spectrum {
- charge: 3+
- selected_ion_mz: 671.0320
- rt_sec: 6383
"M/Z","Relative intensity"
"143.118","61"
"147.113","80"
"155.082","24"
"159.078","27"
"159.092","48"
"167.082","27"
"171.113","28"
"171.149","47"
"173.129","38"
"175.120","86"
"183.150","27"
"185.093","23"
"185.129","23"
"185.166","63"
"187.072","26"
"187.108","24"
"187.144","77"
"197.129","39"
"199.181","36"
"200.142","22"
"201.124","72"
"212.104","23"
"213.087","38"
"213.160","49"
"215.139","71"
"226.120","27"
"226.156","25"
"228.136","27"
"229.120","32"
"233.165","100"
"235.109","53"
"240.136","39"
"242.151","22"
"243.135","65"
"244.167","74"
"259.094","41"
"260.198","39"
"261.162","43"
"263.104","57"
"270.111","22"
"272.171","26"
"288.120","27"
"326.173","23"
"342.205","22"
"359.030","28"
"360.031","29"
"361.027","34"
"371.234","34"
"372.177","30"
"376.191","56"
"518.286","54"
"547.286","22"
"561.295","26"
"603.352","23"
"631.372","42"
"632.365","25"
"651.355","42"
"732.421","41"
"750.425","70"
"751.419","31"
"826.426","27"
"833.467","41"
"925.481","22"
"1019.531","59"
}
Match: FKDFIVLEGETTIEEIK
P(correct): 99%
Mods: none | Calculated monoisotopic mass: 2010.0561 Da | Bonds covered: 9 of 16 | Order taken from the database: F1-I5, L7-E8, G9-E10
Peaks accounted for: 147.113 = y1; 750.425 = b6; 1019.531 = y9; 376.191 = internal DFI; 518.286 = y4; 651.355 = b5; 631.372 = y5; 732.421 = y6; 833.467 = y7; 260.198 = y2; 371.234 = y3-H2O; 372.177 = internal IEE; 288.120 = internal GET; 270.111 = internal GET-H2O; 342.205 = internal VLE

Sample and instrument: The study covers Candidatus Kuenenia stuttgartensis and Candidatus Brocadia sapporoensis. Experimental condition: material: enrichment culture biomass. The enzyme used for digestion was trypsin. These are HCD spectra acquired on Q Exactive.